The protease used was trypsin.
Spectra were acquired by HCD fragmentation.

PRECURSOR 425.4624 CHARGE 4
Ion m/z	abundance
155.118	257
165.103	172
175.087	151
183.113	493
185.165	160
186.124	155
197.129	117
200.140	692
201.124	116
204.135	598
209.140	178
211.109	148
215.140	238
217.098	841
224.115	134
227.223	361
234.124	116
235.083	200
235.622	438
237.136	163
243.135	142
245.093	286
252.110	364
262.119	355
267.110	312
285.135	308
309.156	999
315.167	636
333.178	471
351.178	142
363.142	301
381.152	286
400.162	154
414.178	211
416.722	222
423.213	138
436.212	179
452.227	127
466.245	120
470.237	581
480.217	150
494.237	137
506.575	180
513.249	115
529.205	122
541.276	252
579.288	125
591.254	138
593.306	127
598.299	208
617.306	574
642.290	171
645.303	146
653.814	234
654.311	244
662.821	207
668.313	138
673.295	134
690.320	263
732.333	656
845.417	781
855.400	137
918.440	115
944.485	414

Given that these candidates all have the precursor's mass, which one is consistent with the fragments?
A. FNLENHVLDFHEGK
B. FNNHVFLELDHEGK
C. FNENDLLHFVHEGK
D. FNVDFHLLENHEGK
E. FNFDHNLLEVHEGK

(A)

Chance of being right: 99%
Ion assignments: y2-H2O at 186.124, y2 at 204.135, int HV-CO at 209.140, int LE-CO at 215.140, int NH-CO at 224.115, a2 at 234.124, y4(2+) at 235.622, int HV at 237.136, int LE at 243.135, b2-NH3 at 245.093, int NH at 252.110, b2 at 262.119, int HE at 267.110, int FH at 285.135, y5(2+) at 309.156, y3-H2O at 315.167, y3 at 333.178, int NHV at 351.178, int ENH-H2O at 363.142, int ENH at 381.152, int DFH at 400.162, int FHE at 414.178, y7(2+) at 423.213, y4-H2O at 452.227, y4 at 470.237, int LENH at 494.237, int LDFH at 513.249, int DFHE at 529.205, y9(2+) at 541.276, y10(2+) at 598.299, y5 at 617.306, y11-H2O(2+) at 653.814, y11-NH3(2+) at 654.311, y11(2+) at 662.821, y6 at 732.333, y7 at 845.417, y8 at 944.485